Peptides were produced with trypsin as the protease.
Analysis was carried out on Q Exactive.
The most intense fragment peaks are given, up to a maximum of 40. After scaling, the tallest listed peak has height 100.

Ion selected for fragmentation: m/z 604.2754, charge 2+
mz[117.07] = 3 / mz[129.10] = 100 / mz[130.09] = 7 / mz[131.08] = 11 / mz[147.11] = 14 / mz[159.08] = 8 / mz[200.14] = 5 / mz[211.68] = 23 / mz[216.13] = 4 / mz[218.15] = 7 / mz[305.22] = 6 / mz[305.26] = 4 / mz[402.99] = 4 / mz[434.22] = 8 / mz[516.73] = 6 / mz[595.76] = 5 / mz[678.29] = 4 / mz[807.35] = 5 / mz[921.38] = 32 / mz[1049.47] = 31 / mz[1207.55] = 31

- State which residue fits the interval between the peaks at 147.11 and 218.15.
  The residue matching the gap of 71.04 is alanine (A), residue mass 71.04.

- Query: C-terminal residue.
  K, that is, lysine.

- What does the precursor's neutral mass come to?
  The m/z less the proton mass (1.00728), all multiplied by 2, is 1206.536 Da.

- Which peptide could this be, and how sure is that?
  SAKNEDEESAK - 0.99

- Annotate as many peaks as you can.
  y1-H2O 129.10
y8 921.38
y9 1049.47
p 1207.55
y1 147.11
a2 131.08
y4 434.22
b2 159.08
y2 218.15
y1-NH3 130.09
y9-NH3^2 516.73
y7 807.35
p-NH3^2 595.76
y2-H2O 200.14
y6 678.29

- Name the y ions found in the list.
  y1, y2, y4, y6, y7, y8 and y9.